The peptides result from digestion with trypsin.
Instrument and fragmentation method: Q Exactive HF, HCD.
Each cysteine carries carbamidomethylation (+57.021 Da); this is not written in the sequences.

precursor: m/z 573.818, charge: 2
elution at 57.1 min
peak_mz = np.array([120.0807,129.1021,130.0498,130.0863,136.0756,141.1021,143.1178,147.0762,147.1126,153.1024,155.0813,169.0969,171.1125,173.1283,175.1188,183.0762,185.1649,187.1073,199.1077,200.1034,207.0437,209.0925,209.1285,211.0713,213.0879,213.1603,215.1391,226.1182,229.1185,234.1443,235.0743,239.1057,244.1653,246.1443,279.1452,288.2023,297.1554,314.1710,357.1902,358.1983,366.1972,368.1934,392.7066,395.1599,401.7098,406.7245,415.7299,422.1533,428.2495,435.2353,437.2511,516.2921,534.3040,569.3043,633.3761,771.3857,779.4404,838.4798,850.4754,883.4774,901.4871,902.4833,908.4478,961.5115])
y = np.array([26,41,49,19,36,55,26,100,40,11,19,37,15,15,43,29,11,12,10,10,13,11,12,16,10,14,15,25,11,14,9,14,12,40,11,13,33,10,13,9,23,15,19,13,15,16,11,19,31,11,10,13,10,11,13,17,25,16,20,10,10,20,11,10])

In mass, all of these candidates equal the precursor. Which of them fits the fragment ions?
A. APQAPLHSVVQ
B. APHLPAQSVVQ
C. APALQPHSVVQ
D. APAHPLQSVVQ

Choose A, APQAPLHSVVQ. The b and y ion matches total 11 for A, 7 for B, 7 for C and 6 for D.

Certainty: very strong, 99%
Assignments: y(1) = 147.0762, y(2) = 246.1443, y(5) = 569.3043, y(7) = 779.4404, y(8) = 850.4754, b(2) = 169.0969, b(3) = 297.1554, b(4) = 368.1934, b(7)++ = 358.1983, b(8)++ = 401.7098, b(9) = 901.4871, y(1)-NH3 = 130.0498, y(2)-NH3 = 229.1185, y(9)-NH3 = 961.5115, b(3)-H2O = 279.1452, b(8)-H2O++ = 392.7066, b(9)-H2O = 883.4774, a(2) = 141.1021, PLHS internal = 435.2353, LHSV internal = 437.2511, PLHSV internal = 534.3040